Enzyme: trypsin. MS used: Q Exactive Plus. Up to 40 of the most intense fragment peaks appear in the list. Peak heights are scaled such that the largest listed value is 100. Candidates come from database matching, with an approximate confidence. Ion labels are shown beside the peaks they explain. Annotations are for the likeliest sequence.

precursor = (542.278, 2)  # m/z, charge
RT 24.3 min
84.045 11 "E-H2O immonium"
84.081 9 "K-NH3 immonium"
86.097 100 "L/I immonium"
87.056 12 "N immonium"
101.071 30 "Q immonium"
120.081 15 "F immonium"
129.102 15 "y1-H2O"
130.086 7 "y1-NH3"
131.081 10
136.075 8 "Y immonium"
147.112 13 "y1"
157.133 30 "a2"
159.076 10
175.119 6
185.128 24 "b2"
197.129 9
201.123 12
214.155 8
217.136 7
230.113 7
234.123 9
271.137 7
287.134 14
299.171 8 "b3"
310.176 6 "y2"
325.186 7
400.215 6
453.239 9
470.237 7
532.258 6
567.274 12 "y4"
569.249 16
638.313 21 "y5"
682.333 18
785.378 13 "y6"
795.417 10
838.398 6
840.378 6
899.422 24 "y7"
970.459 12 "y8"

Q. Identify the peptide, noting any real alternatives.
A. LANFAEQYK - 0.99

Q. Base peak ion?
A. m/z 86.097: L/I immonium, the immonium ion of leucine or isoleucine.

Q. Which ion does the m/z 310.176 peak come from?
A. m/z 310.176 is assigned as y2, that is, the last 2 residues (YK), charge 1+.